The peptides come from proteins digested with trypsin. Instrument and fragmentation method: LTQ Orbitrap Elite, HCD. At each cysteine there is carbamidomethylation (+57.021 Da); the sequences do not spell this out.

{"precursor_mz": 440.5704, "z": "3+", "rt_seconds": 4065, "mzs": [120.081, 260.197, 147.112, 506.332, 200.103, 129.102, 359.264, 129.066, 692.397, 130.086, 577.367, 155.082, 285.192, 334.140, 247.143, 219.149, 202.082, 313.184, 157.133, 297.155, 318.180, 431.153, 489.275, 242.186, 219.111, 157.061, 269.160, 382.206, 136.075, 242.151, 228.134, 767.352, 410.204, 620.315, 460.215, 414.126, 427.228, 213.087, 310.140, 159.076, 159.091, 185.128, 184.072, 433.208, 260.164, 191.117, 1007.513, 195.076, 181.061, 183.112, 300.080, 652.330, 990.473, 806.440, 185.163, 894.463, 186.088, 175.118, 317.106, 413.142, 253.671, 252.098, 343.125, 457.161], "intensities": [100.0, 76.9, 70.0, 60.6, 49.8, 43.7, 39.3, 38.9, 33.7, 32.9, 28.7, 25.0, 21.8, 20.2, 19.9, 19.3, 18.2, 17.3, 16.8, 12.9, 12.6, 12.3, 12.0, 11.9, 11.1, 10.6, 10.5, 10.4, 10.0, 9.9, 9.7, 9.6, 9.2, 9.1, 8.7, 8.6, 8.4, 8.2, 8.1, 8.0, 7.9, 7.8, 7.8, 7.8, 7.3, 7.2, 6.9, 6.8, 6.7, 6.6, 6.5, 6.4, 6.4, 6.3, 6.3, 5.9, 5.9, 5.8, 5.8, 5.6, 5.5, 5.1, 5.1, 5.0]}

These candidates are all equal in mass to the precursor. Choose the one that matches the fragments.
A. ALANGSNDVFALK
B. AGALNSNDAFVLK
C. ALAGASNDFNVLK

Option B.

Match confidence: confident, 99%
Matched peaks:
120.08	immonium F
129.07	b2
129.10	y1-H2O
130.09	y1-NH3
147.11	y1
157.13	AL-CO internal
184.07	NS-H2O internal
185.13	AL internal
191.12	AF-CO internal
200.10	b3
202.08	NS internal
219.11	AF internal
219.15	FV-CO internal
228.13	LN internal
242.15	GAL internal
242.19	y2-H2O
247.14	FV internal
253.67	y4++
260.20	y2
285.19	a4
313.18	b4
317.11	SND internal
318.18	AFV internal
334.14	DAF internal
359.26	y3
410.20	b5-NH3
427.23	b5
431.15	NSND internal
433.21	DAFV internal
506.33	y4
577.37	y5
692.40	y6
806.44	y7
1007.51	y9